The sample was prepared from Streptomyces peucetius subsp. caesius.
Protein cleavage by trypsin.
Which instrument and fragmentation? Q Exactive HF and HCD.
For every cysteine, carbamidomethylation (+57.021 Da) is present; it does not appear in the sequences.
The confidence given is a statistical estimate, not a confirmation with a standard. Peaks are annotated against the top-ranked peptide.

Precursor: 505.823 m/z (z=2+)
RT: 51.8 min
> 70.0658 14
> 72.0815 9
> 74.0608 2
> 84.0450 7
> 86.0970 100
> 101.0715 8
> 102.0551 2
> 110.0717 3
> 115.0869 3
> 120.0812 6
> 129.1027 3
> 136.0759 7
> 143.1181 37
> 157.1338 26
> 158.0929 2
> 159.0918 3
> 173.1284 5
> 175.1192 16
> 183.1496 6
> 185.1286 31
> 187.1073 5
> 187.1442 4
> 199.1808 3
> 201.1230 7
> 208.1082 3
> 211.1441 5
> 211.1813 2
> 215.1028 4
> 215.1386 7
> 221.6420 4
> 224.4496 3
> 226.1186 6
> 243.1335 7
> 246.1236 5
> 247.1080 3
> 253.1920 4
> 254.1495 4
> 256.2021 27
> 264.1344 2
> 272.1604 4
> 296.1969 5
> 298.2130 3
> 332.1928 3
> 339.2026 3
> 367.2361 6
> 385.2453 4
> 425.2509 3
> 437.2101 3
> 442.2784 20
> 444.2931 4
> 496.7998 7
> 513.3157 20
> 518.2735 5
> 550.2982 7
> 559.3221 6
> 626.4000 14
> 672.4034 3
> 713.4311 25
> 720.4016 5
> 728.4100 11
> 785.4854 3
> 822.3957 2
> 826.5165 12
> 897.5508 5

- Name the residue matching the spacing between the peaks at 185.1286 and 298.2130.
  A difference of 113.0844 is observed; it matches leucine or isoleucine (L/I), residue mass 113.0841.

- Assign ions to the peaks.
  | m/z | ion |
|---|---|
| 175.1192 | y1 +R |
| 442.2784 | y4 +PLG |
| 513.3157 | y5 +A |
| 626.4000 | y6 +L |
| 713.4311 | y7 +S |
| 826.5165 | y8 +L |
| 897.5508 | y9 +A |
| 185.1286 | b2 +IA |
| 298.2130 | b3 +L |
| 385.2453 | b4 +S |
| 158.0929 | y1-NH3 |
| 425.2509 | y4-NH3 |
| 367.2361 | b4-H2O |
| 157.1338 | a2 |
| 173.1284 | internal LS-CO |
| 183.1496 | internal PL-CO |
| 201.1230 | internal LS |
| 211.1441 | internal PL |
| 254.1495 | internal ALS-H2O |
| 272.1604 | internal ALS |
| 339.2026 | internal APLG |
| 70.0658 | Imm-P |
| 86.0970 | Imm-L/I |

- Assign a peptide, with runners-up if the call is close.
  IALSLAPLGR - 0.99

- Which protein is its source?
  TIGR03089 family protein (OGH68_13840, A0ABY6I627), residues 120 to 129.

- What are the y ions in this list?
  y1, y4, y5, y6, y7, y8 and y9.

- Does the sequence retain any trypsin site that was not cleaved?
  Missed cleavages: none.

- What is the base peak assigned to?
  The signal at m/z 86.0970 corresponds to Imm-L/I, namely the immonium ion of leucine or isoleucine.